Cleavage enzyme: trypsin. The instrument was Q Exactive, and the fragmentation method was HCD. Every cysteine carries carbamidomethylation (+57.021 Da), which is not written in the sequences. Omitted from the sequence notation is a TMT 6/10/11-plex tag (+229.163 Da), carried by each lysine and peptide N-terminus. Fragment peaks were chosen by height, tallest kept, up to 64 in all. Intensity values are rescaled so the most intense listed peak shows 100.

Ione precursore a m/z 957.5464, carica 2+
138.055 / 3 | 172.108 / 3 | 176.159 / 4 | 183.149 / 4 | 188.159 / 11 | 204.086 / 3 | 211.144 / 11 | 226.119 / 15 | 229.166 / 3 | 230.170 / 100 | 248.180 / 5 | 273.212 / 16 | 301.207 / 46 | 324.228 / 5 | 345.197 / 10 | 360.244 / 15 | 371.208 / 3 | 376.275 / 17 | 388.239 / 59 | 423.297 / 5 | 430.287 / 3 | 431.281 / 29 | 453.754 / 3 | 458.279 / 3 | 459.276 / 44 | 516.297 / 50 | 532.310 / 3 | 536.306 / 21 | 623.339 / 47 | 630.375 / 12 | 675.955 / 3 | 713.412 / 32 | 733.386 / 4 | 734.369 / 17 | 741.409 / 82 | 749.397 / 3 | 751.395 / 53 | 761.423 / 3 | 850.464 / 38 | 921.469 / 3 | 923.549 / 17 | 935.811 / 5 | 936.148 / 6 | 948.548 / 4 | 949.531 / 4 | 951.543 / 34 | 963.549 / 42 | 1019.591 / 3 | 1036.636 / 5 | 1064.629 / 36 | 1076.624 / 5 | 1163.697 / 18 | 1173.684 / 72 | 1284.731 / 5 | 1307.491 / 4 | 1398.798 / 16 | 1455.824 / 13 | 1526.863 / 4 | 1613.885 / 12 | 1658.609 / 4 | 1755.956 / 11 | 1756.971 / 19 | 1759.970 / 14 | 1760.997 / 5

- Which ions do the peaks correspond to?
  tag ion 230.170 | b6 741.409 | y8 1173.684 | b2 388.239 | y4 751.395 | b4 516.297 | y3 623.339 | b1 301.207 | b3 459.276 | y6 963.549 | y5 850.464 | b9 1064.629 | b8 951.543 | a6 713.412 | a3 431.281 | y2 536.306 | b10 1163.697 | y4-NH3 734.369 | a8 923.549 | y1 376.275 | a1 273.212 | y10 1398.798 | int(PQ) 226.119 | a2 360.244 | y11 1455.824 | y13 1613.885 | int(PL) 211.144 | a9 1036.636 | y7 1076.624 | int(PLL) 324.228 | int(PLLV) 423.297 | y12 1526.863 | y4-H2O 733.386 | prec-H2O++ 948.548 | int(PL-CO) 183.149

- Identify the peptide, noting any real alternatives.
  ASAGPQPLLVQSCK (prob. 99%)

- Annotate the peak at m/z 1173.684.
  That's y8 at m/z 1173.684, in other words the last 8 residues (PLLVQSCK), charge 1+.

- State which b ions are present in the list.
  b1, b2, b3, b4, b6, b8, b9 and b10.

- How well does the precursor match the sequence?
  -1.4 ppm, based on a calculated m/z of 957.5478.

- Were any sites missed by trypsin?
  No, none.